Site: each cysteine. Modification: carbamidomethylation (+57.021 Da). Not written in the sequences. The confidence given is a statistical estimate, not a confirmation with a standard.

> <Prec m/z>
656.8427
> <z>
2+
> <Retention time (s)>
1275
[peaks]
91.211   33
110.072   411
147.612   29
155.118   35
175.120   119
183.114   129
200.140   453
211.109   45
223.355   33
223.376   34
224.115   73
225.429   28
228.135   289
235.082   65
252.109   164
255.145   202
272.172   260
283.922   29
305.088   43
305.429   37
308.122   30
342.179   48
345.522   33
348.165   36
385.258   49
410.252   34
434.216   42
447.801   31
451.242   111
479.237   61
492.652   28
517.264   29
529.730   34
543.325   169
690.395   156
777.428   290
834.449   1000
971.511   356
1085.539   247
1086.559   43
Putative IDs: {"NLNHGSFGTIPR": 0.99}
Molecular formula: C57H89N19O17
Monoisotopic mass: 1311.6684 Da
Mass error: +1.9 ppm
Intensity explained: 84%
Bonds covered: 9 of 11
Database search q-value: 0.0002
Protein match: Aminotransferase class V domain-containing protein (SMACR_07302, A0A8S8ZNT8)
Protein positions: 41-52
Order taken from the database: N1-L2, G8-T9
Ions assigned:
- immonium H, 110.072
- y1, 175.120
- a2, 200.140
- b2-NH3, 211.109
- internal NH-CO, 224.115
- b2, 228.135
- internal NH, 252.109
- y2-NH3, 255.145
- y2, 272.172
- b3, 342.179
- y3, 385.258
- a4, 451.242
- b4, 479.237
- y5, 543.325
- y6, 690.395
- y7, 777.428
- y8, 834.449
- y9, 971.511
- y10, 1085.539

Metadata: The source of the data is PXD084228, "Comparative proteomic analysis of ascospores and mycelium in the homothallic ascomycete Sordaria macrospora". The sample comes from Sordaria macrospora. Mycelium (liquid SWG, 4 days) or ascospores (solid SWG, 9-12 days) ground in liquid nitrogen, lysed; 12% SDS-PAGE lanes cut into 6 slices, in-gel digestion, C18 STAGE tips; nanoLC C18 on Q Exactive HF, data-dependent top-10 HCD. Sample details: genotype: wild type; medium: SWG medium. The peptides result from digestion with trypsin. Note that the data were acquired on Q Exactive HF with HCD fragmentation.